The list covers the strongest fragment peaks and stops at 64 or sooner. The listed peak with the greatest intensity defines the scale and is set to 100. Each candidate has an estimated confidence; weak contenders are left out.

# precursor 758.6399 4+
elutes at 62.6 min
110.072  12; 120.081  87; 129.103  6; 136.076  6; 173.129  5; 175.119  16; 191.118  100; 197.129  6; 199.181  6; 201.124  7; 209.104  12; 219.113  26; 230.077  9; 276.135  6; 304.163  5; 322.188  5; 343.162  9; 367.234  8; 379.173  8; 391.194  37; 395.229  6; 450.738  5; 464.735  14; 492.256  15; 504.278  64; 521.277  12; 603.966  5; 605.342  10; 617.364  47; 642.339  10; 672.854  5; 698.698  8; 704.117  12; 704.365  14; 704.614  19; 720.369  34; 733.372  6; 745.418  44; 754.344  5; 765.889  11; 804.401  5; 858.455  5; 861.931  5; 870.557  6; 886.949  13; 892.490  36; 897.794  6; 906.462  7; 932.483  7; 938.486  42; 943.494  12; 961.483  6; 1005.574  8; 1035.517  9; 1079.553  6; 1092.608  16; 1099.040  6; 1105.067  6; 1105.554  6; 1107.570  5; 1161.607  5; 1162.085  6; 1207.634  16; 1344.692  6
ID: AFPSGHLLDAHILEWHDSLFQILSER
Certainty: 99%
Formula: C140H207N37O39
Calculated monoisotopic mass: 3030.5352 Da
Mass error: -1.5 ppm
Share of listed intensity explained: 72%
Taxon: Homo sapiens
Residues whose order the peaks leave open: A1-F2, P3-L7, A10-H11, L13-E14
Annotated peaks: 110.072: H immonium, 120.081: F immonium, 173.129: internal SL-CO, 175.119: y1, 191.118: a2, 201.124: internal SL, 209.104: internal AH, 219.113: b2, 276.135: internal FQ, 304.163: y2, 322.188: internal AHI, 379.173: internal PSGH, 391.194: y3, 492.256: internal PSGHL, 504.278: y4, 605.342: internal PSGHLL, 617.364: y5, 672.854: y11^2, 698.698: y17^3, 704.117: y24^4, 704.365: y24^4 13C, 704.614: y24^4 13C2, 745.418: y6, 765.889: y12^2, 886.949: y14^2, 892.490: y7, 943.494: y15^2, 1005.574: y8, 1092.608: y9, 1105.067: y18^2, 1161.607: y19^2, 1207.634: y10, 1344.692: y11

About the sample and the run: Species of origin: Homo sapiens. The digesting enzyme was trypsin. The peptide ions were fragmented by HCD.